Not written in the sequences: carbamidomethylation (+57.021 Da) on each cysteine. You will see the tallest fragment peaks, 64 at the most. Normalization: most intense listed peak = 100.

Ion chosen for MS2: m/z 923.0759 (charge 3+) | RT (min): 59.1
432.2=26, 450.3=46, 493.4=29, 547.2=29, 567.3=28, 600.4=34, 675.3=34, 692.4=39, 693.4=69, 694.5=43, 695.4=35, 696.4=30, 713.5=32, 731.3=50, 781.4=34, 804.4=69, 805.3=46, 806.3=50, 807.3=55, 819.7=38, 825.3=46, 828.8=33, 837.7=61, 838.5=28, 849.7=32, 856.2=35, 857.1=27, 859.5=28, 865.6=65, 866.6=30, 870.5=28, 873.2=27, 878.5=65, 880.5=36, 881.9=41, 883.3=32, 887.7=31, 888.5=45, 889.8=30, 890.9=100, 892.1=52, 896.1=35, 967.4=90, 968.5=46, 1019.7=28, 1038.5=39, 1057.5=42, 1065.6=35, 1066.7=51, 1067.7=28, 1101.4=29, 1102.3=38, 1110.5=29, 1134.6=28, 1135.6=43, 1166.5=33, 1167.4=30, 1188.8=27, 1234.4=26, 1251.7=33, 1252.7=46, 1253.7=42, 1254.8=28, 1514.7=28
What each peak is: y5 (675.3), y6 +E (804.4), y7 +Y (967.4), y8 +A (1038.5), y10 +GA (1166.5), y16(2+) (890.9), b4 (547.2), b6 +AI (731.3), b7 +Q (859.5), b9 +EL (1101.4), b13 (1514.7), b16(2+) +SGA (865.6), b17-H2O(2+) (892.1), y7+i (968.5), y10+i (1167.4)
Assignment: ECQEAIQELDQVASGAAYEEENQR
Chance of being right: 90%
Mods: only the fixed ones; Theoretical neutral mass: 2766.2039 Da; Precursor mass error: +0.7 ppm; Species: Trypanosoma cruzi; Order not fixed by the main ion series: E1-E4, A5-I6, D10-A13, G15-A16, E20-R24

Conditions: The analysed material came from Trypanosoma cruzi Dm28c. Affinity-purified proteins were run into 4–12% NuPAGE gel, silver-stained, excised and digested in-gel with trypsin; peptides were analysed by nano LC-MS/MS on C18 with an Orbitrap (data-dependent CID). Sample details: strain: Dm28c; genotype: wild type. The digest was prepared with trypsin. Analysis was carried out on LTQ Orbitrap XL ETD. The fragment scans are low resolution (about ±0.5 m/z).